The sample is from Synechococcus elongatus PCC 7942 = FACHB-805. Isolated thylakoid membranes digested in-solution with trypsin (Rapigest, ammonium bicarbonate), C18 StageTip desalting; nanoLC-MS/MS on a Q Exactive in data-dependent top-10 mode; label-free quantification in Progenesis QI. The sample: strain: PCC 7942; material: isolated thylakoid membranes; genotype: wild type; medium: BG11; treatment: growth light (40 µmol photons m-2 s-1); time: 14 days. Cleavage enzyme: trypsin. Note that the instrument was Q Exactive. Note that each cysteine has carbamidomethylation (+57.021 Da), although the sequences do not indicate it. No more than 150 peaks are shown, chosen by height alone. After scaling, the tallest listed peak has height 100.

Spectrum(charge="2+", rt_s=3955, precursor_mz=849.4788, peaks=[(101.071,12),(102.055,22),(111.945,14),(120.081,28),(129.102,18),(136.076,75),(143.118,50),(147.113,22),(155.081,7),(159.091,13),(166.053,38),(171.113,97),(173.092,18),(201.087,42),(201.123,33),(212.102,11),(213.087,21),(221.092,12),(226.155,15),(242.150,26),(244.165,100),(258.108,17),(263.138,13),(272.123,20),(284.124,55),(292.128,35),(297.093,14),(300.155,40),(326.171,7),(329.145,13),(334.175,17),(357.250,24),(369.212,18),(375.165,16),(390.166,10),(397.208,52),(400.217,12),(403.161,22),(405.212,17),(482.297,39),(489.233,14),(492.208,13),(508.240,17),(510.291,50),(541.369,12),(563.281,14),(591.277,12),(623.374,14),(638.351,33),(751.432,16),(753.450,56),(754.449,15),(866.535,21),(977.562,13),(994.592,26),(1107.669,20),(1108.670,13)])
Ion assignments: 101.071 imm(Q); 102.055 imm(E); 129.102 y1-18; 136.076 imm(Y); 143.118 a2; 147.113 y1; 171.113 b2; 226.155 y2-18; 244.165 y2; 258.108 internal EAG; 272.123 internal AEA; 284.124 internal PDA; 292.128 internal AGY; 300.155 b3; 326.171 internal LPD; 329.145 internal AEAG; 334.175 internal GYI; 357.250 y3; 397.208 internal LPDA; 405.212 internal YIQ; 510.291 internal PDALL; 541.369 y5; 563.281 a6; 591.277 b6; 753.450 y7; 754.449 y7+i; 866.535 y8; 977.562 y9-17; 994.592 y9; 1107.669 y10; 1108.670 y10+i
Likeliest peptide: VAEAGYIQLPDALLPK (99%)
Chemical formula: C79H128N18O23; Monoisotopic mass: 1696.9400 Da; Mass error: +1.8 ppm; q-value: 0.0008; Protein match: Phosphate-binding protein (Synpcc7942_2444, Q31KE5); Organism: Synechococcus elongatus; Order not fixed by the main ion series: V1-A2, A4-Y6, P10-D11, A12-L13